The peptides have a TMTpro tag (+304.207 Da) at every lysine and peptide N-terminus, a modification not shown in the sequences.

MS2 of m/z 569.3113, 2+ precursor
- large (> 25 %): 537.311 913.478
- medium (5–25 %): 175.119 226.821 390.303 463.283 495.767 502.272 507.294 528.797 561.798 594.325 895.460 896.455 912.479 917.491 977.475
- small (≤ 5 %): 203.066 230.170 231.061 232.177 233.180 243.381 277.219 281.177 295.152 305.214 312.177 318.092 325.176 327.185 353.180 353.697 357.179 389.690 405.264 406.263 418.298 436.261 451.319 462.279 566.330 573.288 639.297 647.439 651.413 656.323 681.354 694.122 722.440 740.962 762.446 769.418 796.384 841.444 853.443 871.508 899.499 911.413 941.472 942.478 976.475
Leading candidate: LM[Oxidation]GFGHR
Match probability: 0.90
Theoretical neutral mass: 1136.6085 Da | Matched intensity: 35% | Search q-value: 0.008
Assigned peaks:
- 175.119: y1
- 295.152: y2-NH3
- 305.214: intact tag
- 312.177: y2
- 390.303: a1
- 418.298: b1
- 537.311: p-CH4SO++
- 573.288: y5
- 656.323: y6-CH4SO
- 762.446: b5-CH4SO
- 769.418: b4
- 899.499: b6-CH4SO

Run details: Peptides were produced with trypsin as the protease. Mass spectrometer: Orbitrap Fusion Lumos.